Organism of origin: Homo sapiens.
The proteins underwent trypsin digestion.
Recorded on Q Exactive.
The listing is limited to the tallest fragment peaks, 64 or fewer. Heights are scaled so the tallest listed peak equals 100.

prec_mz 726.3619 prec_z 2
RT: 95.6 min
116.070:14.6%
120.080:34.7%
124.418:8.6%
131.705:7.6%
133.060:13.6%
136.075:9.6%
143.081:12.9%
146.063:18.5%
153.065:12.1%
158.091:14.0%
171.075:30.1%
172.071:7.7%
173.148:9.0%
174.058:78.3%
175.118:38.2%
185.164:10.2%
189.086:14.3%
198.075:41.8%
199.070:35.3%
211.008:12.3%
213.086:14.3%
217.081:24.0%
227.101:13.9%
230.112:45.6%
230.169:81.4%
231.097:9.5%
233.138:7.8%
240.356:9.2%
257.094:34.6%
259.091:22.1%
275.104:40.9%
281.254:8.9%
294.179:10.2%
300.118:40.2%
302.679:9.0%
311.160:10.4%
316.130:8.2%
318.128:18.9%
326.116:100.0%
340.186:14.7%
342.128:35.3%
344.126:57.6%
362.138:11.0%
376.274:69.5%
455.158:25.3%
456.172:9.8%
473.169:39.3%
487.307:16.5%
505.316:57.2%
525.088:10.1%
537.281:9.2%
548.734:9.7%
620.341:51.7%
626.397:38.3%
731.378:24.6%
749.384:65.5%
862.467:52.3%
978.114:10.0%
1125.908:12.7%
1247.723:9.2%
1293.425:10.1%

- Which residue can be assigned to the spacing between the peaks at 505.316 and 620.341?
  The gap equals 115.025 and corresponds to aspartate (D), which has a residue mass of 115.027.

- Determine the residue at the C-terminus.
  Lysine, K.

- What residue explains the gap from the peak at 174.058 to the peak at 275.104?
  The match is threonine (T): gap 101.046, residue mass 101.048.

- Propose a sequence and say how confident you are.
  (ac)-MTSEVIEDEK(tmt)
Assignment confidence: 99%

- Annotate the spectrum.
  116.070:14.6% [unassigned]
120.080:34.7% [unassigned]
124.418:8.6% [unassigned]
131.705:7.6% [unassigned]
133.060:13.6% [unassigned]
136.075:9.6% [unassigned]
143.081:12.9% [unassigned]
146.063:18.5% [a1]
153.065:12.1% [unassigned]
158.091:14.0% [unassigned]
171.075:30.1% [unassigned]
172.071:7.7% [unassigned]
173.148:9.0% [unassigned]
174.058:78.3% [b1]
175.118:38.2% [unassigned]
185.164:10.2% [unassigned]
189.086:14.3% [unassigned]
198.075:41.8% [unassigned]
199.070:35.3% [unassigned]
211.008:12.3% [unassigned]
213.086:14.3% [unassigned]
217.081:24.0% [unassigned]
227.101:13.9% [unassigned]
230.112:45.6% [unassigned]
230.169:81.4% [tag ion]
231.097:9.5% [unassigned]
233.138:7.8% [unassigned]
240.356:9.2% [unassigned]
257.094:34.6% [b2-H2O]
259.091:22.1% [unassigned]
275.104:40.9% [b2]
281.254:8.9% [unassigned]
294.179:10.2% [unassigned]
300.118:40.2% [TSE-H2O internal]
302.679:9.0% [unassigned]
311.160:10.4% [unassigned]
316.130:8.2% [unassigned]
318.128:18.9% [TSE internal]
326.116:100.0% [unassigned]
340.186:14.7% [unassigned]
342.128:35.3% [unassigned]
344.126:57.6% [b3-H2O]
362.138:11.0% [b3]
376.274:69.5% [y1]
455.158:25.3% [unassigned]
456.172:9.8% [unassigned]
473.169:39.3% [b4-H2O]
487.307:16.5% [y2-H2O]
505.316:57.2% [y2]
525.088:10.1% [unassigned]
537.281:9.2% [y7-NH3(2+)]
548.734:9.7% [unassigned]
620.341:51.7% [y3]
626.397:38.3% [unassigned]
731.378:24.6% [y4-H2O]
749.384:65.5% [y4]
862.467:52.3% [y5]
978.114:10.0% [unassigned]
1125.908:12.7% [unassigned]
1247.723:9.2% [unassigned]
1293.425:10.1% [unassigned]